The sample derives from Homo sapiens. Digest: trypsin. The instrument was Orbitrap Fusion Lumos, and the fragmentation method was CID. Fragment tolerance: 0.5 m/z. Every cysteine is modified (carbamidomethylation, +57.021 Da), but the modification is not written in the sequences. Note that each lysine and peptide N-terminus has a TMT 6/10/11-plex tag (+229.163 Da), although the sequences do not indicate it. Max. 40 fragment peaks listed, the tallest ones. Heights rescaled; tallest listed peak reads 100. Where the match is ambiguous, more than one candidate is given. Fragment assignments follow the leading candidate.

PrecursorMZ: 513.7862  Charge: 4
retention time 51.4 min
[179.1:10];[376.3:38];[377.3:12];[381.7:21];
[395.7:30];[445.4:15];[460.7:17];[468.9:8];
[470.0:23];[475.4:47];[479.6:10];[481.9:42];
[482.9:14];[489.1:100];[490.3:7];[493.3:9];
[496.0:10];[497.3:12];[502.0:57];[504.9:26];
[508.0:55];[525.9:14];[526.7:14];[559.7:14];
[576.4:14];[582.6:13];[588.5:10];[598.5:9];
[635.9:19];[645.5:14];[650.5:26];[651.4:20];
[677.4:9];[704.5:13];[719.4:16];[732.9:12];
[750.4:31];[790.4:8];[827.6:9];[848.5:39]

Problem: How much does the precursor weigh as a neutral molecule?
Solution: That works out to 2051.116 Da: (m/z − 1.00728) × 4.

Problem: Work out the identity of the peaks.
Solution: y1 376.3 | y2 475.4 | y3 588.5 | y4 645.5 | y9++ 650.5 | y10++ 719.4 | b8++ 635.9 | b9++ 704.5 | b10++ 732.9 | b10+++ 489.1 | b3-H2O 598.5 | b2-H2O or y7-H2O++ 497.3

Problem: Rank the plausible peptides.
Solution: VWTHCQTQHGIVK (0.99)

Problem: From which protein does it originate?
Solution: Zinc finger and BTB domain-containing protein 21 (ZBTB21, Q9ULJ3), residues 590 to 602.

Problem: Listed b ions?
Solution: b8, b9 and b10.

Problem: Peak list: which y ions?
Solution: y1, y2, y3, y4, y9 and y10.